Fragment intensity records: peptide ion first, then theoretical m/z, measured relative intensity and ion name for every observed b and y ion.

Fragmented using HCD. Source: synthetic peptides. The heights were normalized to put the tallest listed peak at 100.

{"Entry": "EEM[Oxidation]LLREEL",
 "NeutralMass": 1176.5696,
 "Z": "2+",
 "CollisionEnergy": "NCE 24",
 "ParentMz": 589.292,
 "mass": [132.102, 259.092, 261.145, 390.187, 394.702, 406.128, 459.223, 460.250, 519.212, 523.745, 524.771, 546.288, 632.296, 659.372, 772.456, 788.397, 917.440, 919.492, 1046.482],
 "h": [29.9, 17.5, 4.1, 7.2, 4.1, 13.4, 2.1, 22.7, 7.2, 23.7, 5.2, 100.0, 5.2, 64.9, 48.5, 12.4, 10.3, 30.9, 10.3],
 "label": ["y1", "b2", "y2", "y3", "b6²⁺", "b3", "b7²⁺", "y7²⁺", "b4", "b8²⁺", "y8²⁺", "y4", "b5", "y5", "y6", "b6", "b7", "y7", "b8"]}

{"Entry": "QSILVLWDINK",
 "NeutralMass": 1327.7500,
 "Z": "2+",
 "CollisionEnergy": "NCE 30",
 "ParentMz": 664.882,
 "mass": [147.113, 216.098, 261.156, 329.182, 374.240, 442.266, 489.267, 541.334, 675.346, 788.430, 887.499, 1000.583, 1113.667],
 "h": [31.0, 28.0, 43.0, 30.0, 22.0, 6.0, 28.0, 6.0, 74.0, 100.0, 84.0, 65.0, 35.0],
 "label": ["y1", "b2", "y2", "b3", "y3", "b4", "y4", "b5", "y5", "y6", "y7", "y8", "y9"]}

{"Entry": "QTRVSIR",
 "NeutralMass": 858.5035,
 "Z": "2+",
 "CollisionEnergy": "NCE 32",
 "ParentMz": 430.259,
 "mass": [175.119, 230.114, 286.661, 288.203, 315.706, 366.230, 375.235, 386.215, 474.303, 572.315, 685.399, 731.452],
 "h": [100.0, 5.0, 2.0, 21.0, 7.0, 11.0, 43.0, 7.0, 31.0, 17.0, 17.0, 3.0],
 "label": ["y1", "b2", "b5²⁺", "y2", "y5²⁺", "y6²⁺", "y3", "b3", "y4", "b5", "b6", "y6"]}

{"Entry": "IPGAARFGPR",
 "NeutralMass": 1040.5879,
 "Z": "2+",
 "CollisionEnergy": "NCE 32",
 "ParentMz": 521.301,
 "mass": [175.119, 211.144, 268.166, 272.172, 329.193, 352.204, 387.722, 416.233, 464.759, 476.262, 566.341, 770.431, 774.437, 831.458, 867.484, 928.511],
 "h": [11.0, 5.0, 1.0, 2.0, 3.0, 1.0, 1.0, 6.0, 100.0, 6.0, 3.0, 2.0, 1.0, 5.0, 4.0, 5.0],
 "label": ["y1", "b2", "b3", "y2", "y3", "y6²⁺", "y7²⁺", "y8²⁺", "y9²⁺", "y4", "b6", "b8", "y7", "y8", "b9", "y9"]}

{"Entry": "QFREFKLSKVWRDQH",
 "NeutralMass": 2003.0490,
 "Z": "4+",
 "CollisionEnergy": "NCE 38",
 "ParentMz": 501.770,
 "mass": [156.077, 284.135, 399.162, 420.709, 432.235, 475.266, 484.757, 528.273, 555.263, 561.278, 574.314, 584.815, 626.004, 708.346, 741.343, 836.441, 840.411, 968.506, 1055.538],
 "h": [100.0, 2.0, 1.0, 4.0, 2.0, 3.0, 5.0, 9.0, 3.0, 4.0, 5.0, 6.0, 2.0, 6.0, 12.0, 5.0, 9.0, 2.0, 1.0],
 "label": ["y1", "y2", "y3", "y6²⁺", "b3", "b7²⁺", "y7²⁺", "y8²⁺", "y4", "b4", "b13³⁺", "y9²⁺", "y14³⁺", "b5", "y5", "b6", "y6", "y7", "y8"]}

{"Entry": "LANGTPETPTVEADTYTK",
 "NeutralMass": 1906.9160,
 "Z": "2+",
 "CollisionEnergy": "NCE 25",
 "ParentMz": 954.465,
 "mass": [185.128, 248.160, 299.171, 356.193, 457.241, 512.271, 627.298, 698.336, 726.349, 776.872, 784.384, 827.378, 862.405, 926.447, 1124.547, 1225.595, 1354.637, 1451.690, 1552.738, 1609.759],
 "h": [2.0, 1.0, 3.0, 2.0, 14.0, 3.0, 1.0, 3.0, 22.0, 4.0, 3.0, 5.0, 2.0, 1.0, 25.0, 9.0, 3.0, 100.0, 3.0, 3.0],
 "label": ["b2", "y2", "b3", "b4", "b5", "y4", "y5", "y6", "y13²⁺", "y14²⁺", "b8", "y7", "y16²⁺", "y8", "y10", "y11", "y12", "y13", "y14", "y15"]}

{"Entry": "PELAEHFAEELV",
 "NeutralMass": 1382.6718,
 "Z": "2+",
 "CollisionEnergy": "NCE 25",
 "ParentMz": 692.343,
 "mass": [118.086, 227.103, 231.170, 340.187, 360.213, 411.224, 412.701, 448.219, 489.255, 512.740, 540.266, 577.262, 633.804, 677.325, 824.394, 844.420, 895.431, 1024.473, 1044.500, 1153.516, 1157.584, 1266.600],
 "h": [5.0, 11.0, 15.0, 4.0, 2.0, 1.0, 1.0, 3.0, 1.0, 10.0, 2.0, 100.0, 39.0, 4.0, 3.0, 1.0, 4.0, 5.0, 2.0, 21.0, 3.0, 4.0],
 "label": ["y1", "b2", "y2", "b3", "y3", "b4", "b7²⁺", "b8²⁺", "y4", "b9²⁺", "b5", "b10²⁺", "b11²⁺", "b6", "b7", "y7", "b8", "b9", "y9", "b10", "y10", "b11"]}

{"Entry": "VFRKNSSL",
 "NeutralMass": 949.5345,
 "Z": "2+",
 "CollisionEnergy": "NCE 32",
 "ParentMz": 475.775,
 "mass": [132.102, 247.144, 323.195, 352.706, 366.711, 403.245, 410.227, 426.240, 531.340, 645.383, 704.405, 732.415, 819.447, 851.473],
 "h": [57.0, 21.0, 20.0, 36.0, 44.0, 27.0, 62.0, 61.0, 41.0, 66.0, 94.0, 33.0, 31.0, 100.0],
 "label": ["y1", "b2", "b5²⁺", "y6²⁺", "b6²⁺", "b3", "b7²⁺", "y7²⁺", "b4", "b5", "y6", "b6", "b7", "y7"]}

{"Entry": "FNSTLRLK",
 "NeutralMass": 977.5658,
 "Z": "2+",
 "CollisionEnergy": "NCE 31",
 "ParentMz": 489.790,
 "mass": [147.113, 260.197, 262.119, 315.719, 349.151, 359.235, 416.256, 416.298, 529.382, 630.430, 717.462, 719.383, 831.505],
 "h": [13.0, 4.0, 34.0, 2.0, 3.0, 6.0, 16.0, 5.0, 20.0, 26.0, 100.0, 6.0, 42.0],
 "label": ["y1", "y2", "b2", "y5²⁺", "b3", "y6²⁺", "y7²⁺", "y3", "y4", "y5", "y6", "b6", "y7"]}

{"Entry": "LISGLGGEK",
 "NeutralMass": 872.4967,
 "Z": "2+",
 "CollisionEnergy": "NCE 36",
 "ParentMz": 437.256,
 "mass": [147.113, 227.175, 276.155, 333.177, 390.198, 503.282, 560.304, 647.336, 760.420],
 "h": [12.0, 10.0, 8.0, 20.0, 47.0, 13.0, 17.0, 100.0, 11.0],
 "label": ["y1", "b2", "y2", "y3", "y4", "y5", "y6", "y7", "y8"]}